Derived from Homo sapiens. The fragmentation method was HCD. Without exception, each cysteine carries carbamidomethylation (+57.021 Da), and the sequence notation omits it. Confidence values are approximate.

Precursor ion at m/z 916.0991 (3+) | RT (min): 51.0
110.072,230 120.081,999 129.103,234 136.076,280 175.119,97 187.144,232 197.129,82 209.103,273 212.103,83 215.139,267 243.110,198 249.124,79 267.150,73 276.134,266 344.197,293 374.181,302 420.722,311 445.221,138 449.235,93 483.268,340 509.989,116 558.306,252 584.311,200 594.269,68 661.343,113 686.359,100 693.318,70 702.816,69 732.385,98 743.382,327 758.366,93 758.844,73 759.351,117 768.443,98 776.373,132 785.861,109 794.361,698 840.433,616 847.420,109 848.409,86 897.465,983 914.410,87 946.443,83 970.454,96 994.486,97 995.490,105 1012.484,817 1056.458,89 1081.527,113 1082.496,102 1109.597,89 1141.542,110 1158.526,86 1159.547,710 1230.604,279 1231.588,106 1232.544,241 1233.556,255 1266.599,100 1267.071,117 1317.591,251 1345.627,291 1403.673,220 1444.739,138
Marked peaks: y3 (374.181); y4 (445.221); y5 (558.306); y7 (686.359); y8 (743.382); y9 (840.433); y9 2+ (420.722); y10 (897.465); y10 2+ (449.235); y11 (1012.484); y12 (1159.547); y13 (1230.604); b2 (215.139); b8 (946.443); b11 (1232.544); b12 (1345.627); b14 2+ (758.844); b15 2+ (794.361); y11-H2O (994.486); y12-H2O (1141.542); b2-H2O (197.129); b3-H2O (344.197); b13-NH3 2+ (693.318); b15-NH3 2+ (785.861); a2 (187.144); int. AH (209.103); int. GPG (212.103); int. GNA (243.110); int. TF (249.124); int. FQ (276.134); imm H (110.072); imm F (120.081); b14 2+ iso1 (759.351); y11-H2O iso1 (995.490); b11 iso1 (1233.556)
Suggested sequence: LTFFQGDHNDGLGNAFDGPGGALAHAF
Confidence: confident
Mods: none | Elemental formula: C124H172N34O38 | Matched intensity: 73% | Protein's organism: Homo sapiens | Neutral mass: 2745.275 Da | Residues whose order the peaks leave open: L1-T2, F3-H8, N9-G11, G13-N14, G21-A22, H25-F27